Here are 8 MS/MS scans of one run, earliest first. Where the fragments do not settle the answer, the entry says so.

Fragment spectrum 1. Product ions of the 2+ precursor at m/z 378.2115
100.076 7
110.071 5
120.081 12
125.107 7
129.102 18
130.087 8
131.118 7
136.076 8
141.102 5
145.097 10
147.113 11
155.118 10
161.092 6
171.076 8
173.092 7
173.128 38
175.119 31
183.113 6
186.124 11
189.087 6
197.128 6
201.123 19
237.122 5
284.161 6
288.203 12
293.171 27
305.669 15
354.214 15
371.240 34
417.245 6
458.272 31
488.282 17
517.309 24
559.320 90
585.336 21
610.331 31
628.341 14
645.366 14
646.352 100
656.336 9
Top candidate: QPGGQLR
Posterior probability: 0.35
Next best: VPPAADGK via the M+1 peak, probability 0.05
More than one peptide fits the precursor and some of the fragments.
Observed mass: 754.408 Da
Assignments for the leading candidate: 175.119 (y1), 288.203 (y2), 610.331 (y6-NH3), 305.669 (y6-NH3++)

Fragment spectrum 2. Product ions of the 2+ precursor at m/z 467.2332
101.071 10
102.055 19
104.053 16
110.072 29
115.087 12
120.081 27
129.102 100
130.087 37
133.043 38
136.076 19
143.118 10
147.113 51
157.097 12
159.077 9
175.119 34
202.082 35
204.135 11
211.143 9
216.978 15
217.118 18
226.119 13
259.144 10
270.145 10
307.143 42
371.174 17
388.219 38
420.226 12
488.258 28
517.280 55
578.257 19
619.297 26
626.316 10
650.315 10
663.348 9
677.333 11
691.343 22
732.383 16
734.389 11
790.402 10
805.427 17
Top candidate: SNLMNQAR
Posterior probability: 0.98
Chemical formula: C36H64N14O13S
Matched intensity: 18%
Observed mass: 932.452 Da
Order not fixed by the main ion series: S1-N2, N5-A7
Assignments: 175.119 (y1), 488.258 (y4), 619.297 (y5), 732.383 (y6), 202.082 (b2), 101.071 (imm(Q)), 104.053 (imm(M))

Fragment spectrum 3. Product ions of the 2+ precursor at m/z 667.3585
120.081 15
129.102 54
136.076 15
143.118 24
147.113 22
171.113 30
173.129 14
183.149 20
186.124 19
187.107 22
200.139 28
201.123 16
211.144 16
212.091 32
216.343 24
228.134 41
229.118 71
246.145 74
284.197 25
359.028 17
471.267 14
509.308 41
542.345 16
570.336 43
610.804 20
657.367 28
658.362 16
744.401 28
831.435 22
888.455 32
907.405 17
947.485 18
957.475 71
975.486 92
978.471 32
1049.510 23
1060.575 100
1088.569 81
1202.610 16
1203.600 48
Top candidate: RLSNVSSSGSINL
Posterior probability: 0.99
Chemical formula: C54H96N18O21
Matched intensity: 58%
Observed mass: 1332.702 Da
Order not fixed by the main ion series: R1-N4
Assignments: 246.145 (y2), 471.267 (b4), 570.336 (b5), 657.367 (b6), 744.401 (b7), 831.435 (b8), 888.455 (b9), 975.486 (b10), 1088.569 (b11), 1202.610 (b12), 228.134 (y2-H2O), 229.118 (y2-NH3), 957.475 (b10-H2O), 947.485 (a10), 1060.575 (a11), 173.129 (internal LS-CO), 187.107 (internal VS), 201.123 (internal LS)

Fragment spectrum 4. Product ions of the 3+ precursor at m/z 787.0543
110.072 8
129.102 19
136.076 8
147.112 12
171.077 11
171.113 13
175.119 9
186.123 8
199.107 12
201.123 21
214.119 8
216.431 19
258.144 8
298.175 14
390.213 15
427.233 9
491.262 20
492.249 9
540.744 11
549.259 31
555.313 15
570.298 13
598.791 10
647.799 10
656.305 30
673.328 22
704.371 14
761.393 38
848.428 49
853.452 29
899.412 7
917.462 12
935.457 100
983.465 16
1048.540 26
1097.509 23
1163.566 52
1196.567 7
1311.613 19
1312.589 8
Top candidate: TPVKEPN[Deamidated]SENVDISSGGGVTGWK
Posterior probability: 0.80
Next best: TPVKEPNSEN[Deamidated]VDISSGGGVTGWK, probability 0.05
The doubt is over which residue is modified.
Observed mass: 2358.141 Da
Assignments for the leading candidate: 147.112 (y1), 390.213 (y3), 491.262 (y4), 704.371 (y7), 761.393 (y8), 848.428 (y9), 935.457 (y10), 1048.540 (y11), 1163.566 (y12), 199.107 (b2), 298.175 (b3), 555.313 (b5), 983.465 (b9), 1097.509 (b10), 549.259 (b10++), 1196.567 (b11), 598.791 (b11++), 1311.613 (b12), 656.305 (b12++), 129.102 (y1-H2O), 540.744 (b10-NH3++), 171.113 (a2), 186.123 (internal NV-CO), 201.123 (internal IS), 214.119 (internal NV), 258.144 (internal KE)

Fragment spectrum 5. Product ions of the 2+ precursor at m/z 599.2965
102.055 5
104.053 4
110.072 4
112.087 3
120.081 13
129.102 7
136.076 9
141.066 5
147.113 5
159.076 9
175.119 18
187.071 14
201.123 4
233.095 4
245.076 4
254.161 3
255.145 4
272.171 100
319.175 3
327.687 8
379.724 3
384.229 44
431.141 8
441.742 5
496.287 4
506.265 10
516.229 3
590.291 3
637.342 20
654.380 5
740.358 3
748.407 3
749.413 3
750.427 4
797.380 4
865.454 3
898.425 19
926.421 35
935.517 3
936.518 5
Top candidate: GEEDIPREPR
Posterior probability: 0.99
Chemical formula: C49H80N16O19
Matched intensity: 80%
Observed mass: 1196.578 Da
Order not fixed by the main ion series: G1-E2, P6-R7
Assignments: 175.119 (y1), 272.171 (y2), 327.687 (y5++), 384.229 (y6++), 441.742 (y7++), 506.265 (y8++), 187.071 (b2), 431.141 (b4), 797.380 (b7), 926.421 (b8), 254.161 (y2-H2O), 255.145 (y2-NH3), 637.342 (y5-NH3), 319.175 (y5-NH3++), 750.427 (y6-NH3), 865.454 (y7-NH3), 159.076 (a2), 898.425 (a8), 590.291 (precursor-H2O++), 245.076 (internal ED), 496.287 (internal IPRE), 102.055 (imm(E)), 112.087 (imm(R-NH3))

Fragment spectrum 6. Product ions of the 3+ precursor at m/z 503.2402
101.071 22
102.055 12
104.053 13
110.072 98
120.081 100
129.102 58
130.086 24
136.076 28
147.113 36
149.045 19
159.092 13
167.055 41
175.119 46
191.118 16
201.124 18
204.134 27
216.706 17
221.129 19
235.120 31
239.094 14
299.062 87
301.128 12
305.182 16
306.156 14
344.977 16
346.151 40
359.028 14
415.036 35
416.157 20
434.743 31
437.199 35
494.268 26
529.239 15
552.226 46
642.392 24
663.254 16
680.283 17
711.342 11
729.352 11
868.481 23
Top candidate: LDYHISVQN[Deamidated]MMR
Posterior probability: 0.99
Chemical formula: C64H102N18O20S2
Matched intensity: 35%
Observed mass: 1506.699 Da
Order not fixed by the main ion series: L1-H4, I5-S6
Assignments: 175.119 (y1), 306.156 (y2), 437.199 (y3), 552.226 (y4), 680.283 (y5), 529.239 (b4), 729.352 (b6), 663.254 (y5-NH3), 711.342 (b6-H2O), 201.124 (a2), 416.157 (internal DYH), 101.071 (imm(Q)), 104.053 (imm(M)), 110.072 (imm(H)), 136.076 (imm(Y))

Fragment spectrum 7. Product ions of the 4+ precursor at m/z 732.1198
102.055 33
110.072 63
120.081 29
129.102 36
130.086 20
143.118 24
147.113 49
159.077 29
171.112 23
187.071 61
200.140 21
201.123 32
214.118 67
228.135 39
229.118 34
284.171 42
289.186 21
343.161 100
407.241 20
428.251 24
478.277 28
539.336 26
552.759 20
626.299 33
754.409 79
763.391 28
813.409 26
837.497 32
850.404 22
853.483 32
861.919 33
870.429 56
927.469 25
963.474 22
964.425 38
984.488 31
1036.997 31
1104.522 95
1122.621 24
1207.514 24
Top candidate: AVVHAVDGTAEN[Deamidated]GIHPLSSSEVDELIHK
Posterior probability: 0.70
Observed mass: 2924.450 Da
Assignments: 147.113 (y1), 284.171 (y2), 754.409 (y6), 853.483 (y7), 171.112 (b2), 407.241 (b4), 478.277 (b5), 1036.997 (b21++), 129.102 (y1-H2O), 130.086 (y1-NH3), 963.474 (b20-H2O++), 143.118 (a2), 343.161 (internal AVDG), 102.055 (imm(E)), 110.072 (imm(H))

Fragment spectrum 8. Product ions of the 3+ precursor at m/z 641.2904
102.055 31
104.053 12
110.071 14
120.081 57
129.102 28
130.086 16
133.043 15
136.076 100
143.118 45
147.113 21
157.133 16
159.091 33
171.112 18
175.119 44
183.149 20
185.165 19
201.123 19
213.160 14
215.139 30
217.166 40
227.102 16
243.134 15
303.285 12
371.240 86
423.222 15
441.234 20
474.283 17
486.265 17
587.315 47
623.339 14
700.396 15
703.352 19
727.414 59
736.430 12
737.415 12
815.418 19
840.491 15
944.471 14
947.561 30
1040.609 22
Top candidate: NSWFENAEEDLTDPVR
Posterior probability: 0.90
Chemical formula: C83H120N22O31
Matched intensity: 34%
Observed mass: 1920.849 Da
Order not fixed by the main ion series: N1-E8, P14-V15
Assignments: 175.119 (y1), 371.240 (y3), 486.265 (y4), 587.315 (y5), 700.396 (y6), 815.418 (y7), 944.471 (y8), 102.055 (imm(E)), 120.081 (imm(F)), 159.091 (imm(W))

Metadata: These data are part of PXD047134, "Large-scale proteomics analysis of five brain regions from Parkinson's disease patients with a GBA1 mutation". Taxonomy: Homo sapiens. Sample conditions: material: brain tissue; clinical group: idiopathic Parkinson's disease. Protease for the digest: trypsin. Run on Q Exactive HF, fragmented with HCD.